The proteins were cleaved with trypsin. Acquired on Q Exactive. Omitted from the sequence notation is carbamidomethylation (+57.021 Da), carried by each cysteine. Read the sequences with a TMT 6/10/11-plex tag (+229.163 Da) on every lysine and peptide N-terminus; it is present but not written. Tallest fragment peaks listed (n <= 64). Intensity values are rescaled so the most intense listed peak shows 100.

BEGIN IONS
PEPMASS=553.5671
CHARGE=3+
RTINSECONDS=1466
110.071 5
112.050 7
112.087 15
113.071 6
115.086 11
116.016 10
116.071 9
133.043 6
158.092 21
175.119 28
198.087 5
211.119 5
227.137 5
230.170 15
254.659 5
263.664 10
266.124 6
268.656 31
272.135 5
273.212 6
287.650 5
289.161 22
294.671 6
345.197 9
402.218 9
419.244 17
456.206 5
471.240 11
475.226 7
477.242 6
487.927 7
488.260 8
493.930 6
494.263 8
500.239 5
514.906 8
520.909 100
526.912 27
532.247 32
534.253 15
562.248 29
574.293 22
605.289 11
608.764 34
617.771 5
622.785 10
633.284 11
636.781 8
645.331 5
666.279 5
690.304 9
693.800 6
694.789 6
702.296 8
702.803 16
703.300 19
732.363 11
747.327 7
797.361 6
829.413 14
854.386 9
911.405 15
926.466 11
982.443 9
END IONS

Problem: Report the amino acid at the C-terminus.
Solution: That is arginine (R).

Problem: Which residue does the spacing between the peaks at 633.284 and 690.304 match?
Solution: Spacing 57.020 -> glycine (G), residue mass 57.021.

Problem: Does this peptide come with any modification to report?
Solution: Reportable modification: yes; phosphorylation on S8.

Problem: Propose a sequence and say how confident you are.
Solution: DGCAGGGS[Phospho]RGGEGGR (99%)

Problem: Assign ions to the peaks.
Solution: 112.087 (immonium R-NH3); 133.043 (immonium C(cam)); 158.092 (y1-NH3); 175.119 (y1); 230.170 (intact tag); 272.135 (y3-NH3); 289.161 (y3); 345.197 (b1); 402.218 (b2); 475.226 (y5); 500.239 (y12-H3PO4^2); 520.909 (prec-H3PO4^3); 532.247 (y6); 534.253 (a3); 562.248 (b3); 605.289 (a4); 608.764 (y14-H3PO4^2); 633.284 (b4); 636.781 (b12-H3PO4^2); 690.304 (b5); 693.800 (b14-H3PO4^2); 747.327 (b6)